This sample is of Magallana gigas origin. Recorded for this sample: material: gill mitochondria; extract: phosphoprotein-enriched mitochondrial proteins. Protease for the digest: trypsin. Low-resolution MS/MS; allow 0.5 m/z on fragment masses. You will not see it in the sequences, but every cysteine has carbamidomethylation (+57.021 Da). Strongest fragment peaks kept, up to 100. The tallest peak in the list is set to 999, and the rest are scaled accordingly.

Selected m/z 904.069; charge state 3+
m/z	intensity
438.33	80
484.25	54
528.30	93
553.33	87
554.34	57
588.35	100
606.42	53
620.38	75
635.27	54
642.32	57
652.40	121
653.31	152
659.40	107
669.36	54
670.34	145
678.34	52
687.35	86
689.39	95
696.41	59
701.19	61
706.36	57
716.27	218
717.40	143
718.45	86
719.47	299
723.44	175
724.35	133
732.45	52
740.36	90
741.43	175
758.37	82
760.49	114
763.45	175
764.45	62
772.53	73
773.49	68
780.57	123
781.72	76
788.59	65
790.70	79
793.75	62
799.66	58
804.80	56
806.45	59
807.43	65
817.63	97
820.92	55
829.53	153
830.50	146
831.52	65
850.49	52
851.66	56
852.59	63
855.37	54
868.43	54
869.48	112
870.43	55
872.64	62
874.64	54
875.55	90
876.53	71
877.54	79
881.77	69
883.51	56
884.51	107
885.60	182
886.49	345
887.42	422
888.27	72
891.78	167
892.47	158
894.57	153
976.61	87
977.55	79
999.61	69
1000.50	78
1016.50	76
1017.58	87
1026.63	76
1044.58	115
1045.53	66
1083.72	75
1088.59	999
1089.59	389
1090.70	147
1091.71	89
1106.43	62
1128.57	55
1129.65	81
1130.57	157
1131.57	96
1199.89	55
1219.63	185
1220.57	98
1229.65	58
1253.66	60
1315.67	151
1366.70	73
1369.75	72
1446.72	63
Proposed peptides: {"ELHQASGGYYGGTCVNDEIMSFFK": "fairly confident, 90%"}
Modified residues: only the fixed ones
Formula: C119H172N30O39S2
Monoisotopic mass: 2709.1839 Da
Matched intensity: 31%
Bond coverage: 9 of 23
Order taken from the database: E1-G7, G11-C14, D17-E18, S21-K24
Identified fragments:
y4+: 528.30
b13-H2O++: 652.40
y5+: 659.40
b7-NH3+: 706.36
b7+: 723.44
b14++: 741.43
b8-NH3+: 763.45
b8-NH3+ M+1: 764.45
y6+: 772.53
b8+: 780.57
b8+ M+1: 781.72
y7-H2O+: 883.51
y15++ or y7-NH3+: 884.51
y8+: 1016.50
b19-H2O++: 1017.58
b19++: 1026.63
b10-H2O+: 1088.59
b10-H2O+ M+1: 1089.59
b10+: 1106.43
y9+: 1130.57
y9+ M+1: 1131.57
y10+: 1229.65